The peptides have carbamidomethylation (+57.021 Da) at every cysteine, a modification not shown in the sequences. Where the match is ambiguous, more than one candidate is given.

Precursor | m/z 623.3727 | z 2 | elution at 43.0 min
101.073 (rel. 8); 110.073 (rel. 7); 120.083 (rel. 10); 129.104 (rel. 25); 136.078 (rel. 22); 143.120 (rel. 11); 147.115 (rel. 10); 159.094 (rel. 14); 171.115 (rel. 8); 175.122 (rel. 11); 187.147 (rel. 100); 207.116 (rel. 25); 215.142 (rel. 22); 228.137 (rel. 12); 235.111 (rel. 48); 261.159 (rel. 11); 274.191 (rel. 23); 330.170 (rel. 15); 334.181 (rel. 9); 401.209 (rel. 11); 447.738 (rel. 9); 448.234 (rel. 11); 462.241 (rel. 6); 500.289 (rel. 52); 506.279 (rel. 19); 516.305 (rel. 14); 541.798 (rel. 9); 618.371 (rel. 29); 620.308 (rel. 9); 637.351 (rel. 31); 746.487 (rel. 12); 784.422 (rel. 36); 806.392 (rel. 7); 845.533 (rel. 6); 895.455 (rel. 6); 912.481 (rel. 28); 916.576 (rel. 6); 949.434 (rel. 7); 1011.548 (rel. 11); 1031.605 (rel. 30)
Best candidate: TIDAVKPFLNK
Conf.: 99%
Modified residues: none
Calculated mass: 1244.7129 Da
Explained intensity: 39%
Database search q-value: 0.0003
Organism: Brochothrix thermosphacta
Order taken from the database: T1-I2, V5-K6, P7-L9
Ions assigned: 120.08 is imm. F, 129.10 is y1-H2O, 147.12 is y1, 187.15 is a2, 215.14 is b2, 261.16 is y2, 330.17 is b3, 401.21 is b4, 516.31 is y9^2+, 618.37 is y5, 845.53 is y7, 916.58 is y8, 1031.61 is y9

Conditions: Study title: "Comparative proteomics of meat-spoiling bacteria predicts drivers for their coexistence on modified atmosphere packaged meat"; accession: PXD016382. Conditions of this sample: material: bacterial cells; medium: meat simulation medium; time: exponential growth phase. Protease used: trypsin. Fragment spectra were generated by HCD and measured on Q Exactive HF-X.